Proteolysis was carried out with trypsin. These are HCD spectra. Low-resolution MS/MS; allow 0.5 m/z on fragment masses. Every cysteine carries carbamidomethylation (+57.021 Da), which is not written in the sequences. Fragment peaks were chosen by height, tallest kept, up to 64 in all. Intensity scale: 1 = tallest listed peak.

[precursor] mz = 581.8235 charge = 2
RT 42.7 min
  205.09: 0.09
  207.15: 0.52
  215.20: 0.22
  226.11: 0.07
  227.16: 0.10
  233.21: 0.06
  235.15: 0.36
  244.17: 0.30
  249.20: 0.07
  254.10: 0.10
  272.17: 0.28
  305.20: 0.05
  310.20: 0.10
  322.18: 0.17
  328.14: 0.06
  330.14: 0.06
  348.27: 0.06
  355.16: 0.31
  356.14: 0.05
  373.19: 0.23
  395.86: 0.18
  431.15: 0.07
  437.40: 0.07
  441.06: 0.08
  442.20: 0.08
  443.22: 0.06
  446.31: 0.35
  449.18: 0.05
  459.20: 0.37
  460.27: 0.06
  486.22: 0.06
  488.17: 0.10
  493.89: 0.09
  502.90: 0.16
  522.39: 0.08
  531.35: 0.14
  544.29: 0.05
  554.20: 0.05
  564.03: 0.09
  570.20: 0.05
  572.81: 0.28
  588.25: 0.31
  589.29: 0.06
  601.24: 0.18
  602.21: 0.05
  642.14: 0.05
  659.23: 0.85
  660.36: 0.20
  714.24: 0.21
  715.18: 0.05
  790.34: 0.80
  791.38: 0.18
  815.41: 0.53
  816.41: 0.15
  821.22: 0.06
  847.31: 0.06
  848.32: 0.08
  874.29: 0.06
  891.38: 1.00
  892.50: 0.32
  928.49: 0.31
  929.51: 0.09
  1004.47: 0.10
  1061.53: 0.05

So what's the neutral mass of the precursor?
Computed: 1161.632 Da. Method: (m/z − 1.00728) × 2.

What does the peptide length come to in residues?
10 residues in total.

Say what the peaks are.
a2 at 207.15, y2-H2O at 226.11, y2-NH3 at 227.16, b2 at 235.15, y2 at 244.17, b3-H2O at 330.14, b3 at 348.27, y3-H2O at 355.16, y3 at 373.19, b4-H2O at 431.15, b4 at 449.18, y4 at 488.17, b5-H2O at 544.29, parent-H2O²⁺ at 572.81, y5 at 601.24, y5 iso1 at 602.21, y6 at 714.24, y6 iso1 at 715.18, b7 at 790.34, b7 iso1 at 791.38, y7 at 815.41, y7 iso1 at 816.41, y8 at 928.49, y8 iso1 at 929.51

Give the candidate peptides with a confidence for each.
AYITLLDEPK (confidence 0.99)

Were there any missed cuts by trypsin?
Missed cleavages: none.

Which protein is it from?
Tryptophan--tRNA ligase (trpS, P21656), residues 203 to 212.

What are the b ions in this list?
b2, b3, b4 and b7.

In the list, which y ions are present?
y2, y3, y4, y5, y6, y7 and y8.